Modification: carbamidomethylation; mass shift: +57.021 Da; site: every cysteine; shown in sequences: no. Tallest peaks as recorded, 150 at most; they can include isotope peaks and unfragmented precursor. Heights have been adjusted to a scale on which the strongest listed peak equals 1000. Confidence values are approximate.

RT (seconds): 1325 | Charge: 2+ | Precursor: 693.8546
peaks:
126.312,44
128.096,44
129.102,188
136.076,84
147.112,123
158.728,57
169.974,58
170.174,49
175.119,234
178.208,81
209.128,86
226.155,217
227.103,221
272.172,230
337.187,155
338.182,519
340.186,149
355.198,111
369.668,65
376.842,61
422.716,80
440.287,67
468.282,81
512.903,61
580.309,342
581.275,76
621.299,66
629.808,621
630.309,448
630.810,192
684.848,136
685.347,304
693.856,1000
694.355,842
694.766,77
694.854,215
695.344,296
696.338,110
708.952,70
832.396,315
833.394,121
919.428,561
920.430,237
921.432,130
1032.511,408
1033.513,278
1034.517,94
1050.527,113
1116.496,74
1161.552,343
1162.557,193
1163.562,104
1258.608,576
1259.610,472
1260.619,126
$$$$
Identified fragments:
* 175.119 = y1+ +R
* 338.182 = y2+ +Y
* 580.309 = y4+ +IE
* 832.396 = y6+ +HD
* 919.428 = y7+ +S
* 1032.511 = y8+ +L
* 1161.552 = y9+ +E
* 581.275 = y9++
* 1258.608 = y10+ +P
* 629.808 = y10++
* 226.155 = b2+ +KP
* 355.198 = b3+ +E
* 468.282 = b4+ +L
* 621.299 = y10-NH3++
* 209.128 = b2-NH3+
* 337.187 = b3-H2O+
* 440.287 = a4+
* 684.848 = prec-H2O++
* 685.347 = prec-NH3++
* 693.856 = prec++
* 227.103 = PE internal
* 340.186 = PEL internal
* 136.076 = imm Y
* 630.309 = y10++ iso1
* 630.810 = y10++ iso2
* 694.355 = prec++ iso1
* 694.854 = prec++ iso2
* 833.394 = y6+ iso1
* 920.430 = y7+ iso1
* 921.432 = y7+ iso2
* 1033.513 = y8+ iso1
* 1034.517 = y8+ iso2
* 1162.557 = y9+ iso1
* 1163.562 = y9+ iso2
* 1259.610 = y10+ iso1
* 1260.619 = y10+ iso2
Putative peptide: KPELSHDIEYR (0.99)
Molecular formula: C61H95N17O20
Calculated mass: 1385.6939 Da
Mass error: +0.5 ppm
Share of listed intensity explained: 84%
Protein match: VWFA domain-containing protein (Fjoh_2058, A5FI82)
Position in protein: 840-850
Measured neutral mass: 1385.695 Da

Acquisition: The sample was taken from Flavobacterium johnsoniae UW101. Conditions of this sample: strain: UW101; extract: SDS-PAGE gel bands, trypsin digest. The sample was digested using trypsin. Run on Orbitrap Fusion Lumos.